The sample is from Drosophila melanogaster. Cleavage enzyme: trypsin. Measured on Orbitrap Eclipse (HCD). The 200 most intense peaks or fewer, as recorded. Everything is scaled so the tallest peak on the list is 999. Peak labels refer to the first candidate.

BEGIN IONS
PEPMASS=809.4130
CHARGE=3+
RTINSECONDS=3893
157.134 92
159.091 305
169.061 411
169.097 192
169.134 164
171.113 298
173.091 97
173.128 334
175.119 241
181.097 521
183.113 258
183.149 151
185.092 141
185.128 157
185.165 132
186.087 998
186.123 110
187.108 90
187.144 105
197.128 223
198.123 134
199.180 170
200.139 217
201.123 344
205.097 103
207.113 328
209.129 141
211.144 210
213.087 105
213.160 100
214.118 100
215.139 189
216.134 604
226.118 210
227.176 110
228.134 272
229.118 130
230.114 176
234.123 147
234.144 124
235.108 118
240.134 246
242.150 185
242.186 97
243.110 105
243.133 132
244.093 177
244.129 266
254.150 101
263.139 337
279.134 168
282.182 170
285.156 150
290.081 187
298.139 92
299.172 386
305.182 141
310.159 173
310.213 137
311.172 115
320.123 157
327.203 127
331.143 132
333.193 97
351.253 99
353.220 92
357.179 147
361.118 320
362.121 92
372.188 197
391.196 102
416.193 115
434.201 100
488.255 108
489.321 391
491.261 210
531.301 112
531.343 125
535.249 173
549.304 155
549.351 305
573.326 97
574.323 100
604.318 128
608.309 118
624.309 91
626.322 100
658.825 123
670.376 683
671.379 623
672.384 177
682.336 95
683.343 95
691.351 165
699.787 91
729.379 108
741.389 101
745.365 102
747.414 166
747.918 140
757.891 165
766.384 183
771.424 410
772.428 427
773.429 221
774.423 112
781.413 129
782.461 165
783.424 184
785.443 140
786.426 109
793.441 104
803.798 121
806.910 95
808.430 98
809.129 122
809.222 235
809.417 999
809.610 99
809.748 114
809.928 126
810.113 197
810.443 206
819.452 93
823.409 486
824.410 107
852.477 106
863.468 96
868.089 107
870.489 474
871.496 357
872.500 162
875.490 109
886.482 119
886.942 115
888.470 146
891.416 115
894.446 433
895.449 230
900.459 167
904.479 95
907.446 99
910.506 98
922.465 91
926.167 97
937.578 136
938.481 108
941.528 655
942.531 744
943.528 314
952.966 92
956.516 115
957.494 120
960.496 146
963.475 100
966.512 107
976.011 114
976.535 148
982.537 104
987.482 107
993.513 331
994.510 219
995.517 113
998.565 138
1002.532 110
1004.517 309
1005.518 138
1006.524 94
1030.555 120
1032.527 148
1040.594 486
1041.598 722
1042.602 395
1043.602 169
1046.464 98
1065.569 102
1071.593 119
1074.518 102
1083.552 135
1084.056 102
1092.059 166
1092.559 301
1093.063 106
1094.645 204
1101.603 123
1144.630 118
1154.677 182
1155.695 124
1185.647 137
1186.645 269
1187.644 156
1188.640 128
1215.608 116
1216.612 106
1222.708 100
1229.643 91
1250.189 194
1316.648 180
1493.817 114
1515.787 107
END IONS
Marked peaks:
234.144  y_2 +SK
305.182  y_3 +A
491.261  y_4 +W
766.384  y_6 +FQ
823.409  y_7 +G
894.446  y_8 +A
993.513  y_9 +V
1092.059  y_19²⁺
244.129  b_2 +(+57.02)-SV
372.188  b_3 +Q
535.249  b_4 +Y
891.416  b_7 +LNE
488.255  y_9-H2O²⁺
1083.552  y_19-NH3²⁺
226.118  b_2-H2O
987.482  b_8-NH3
1316.648  b_11-H2O
658.825  b_11-H2O²⁺
757.891  b_13-H2O²⁺
216.134  a_2
809.417  parent³⁺
228.134  int. VAG
327.203  int. VVAG
357.179  int. LNE
391.196  int. VQY
159.091  W immonium
809.748  parent³⁺ iso1
824.410  y_7 iso1
895.449  y_8 iso1
994.510  y_9 iso1
995.517  y_9 iso2
1084.056  y_19-NH3²⁺ iso1
1092.559  y_19²⁺ iso1
1093.063  y_19²⁺ iso2
Best match: (+57.02)-SVQYLNEIKDSVVAGFQWASK (confidence 0.70)
Neutral mass: 2425.217 Da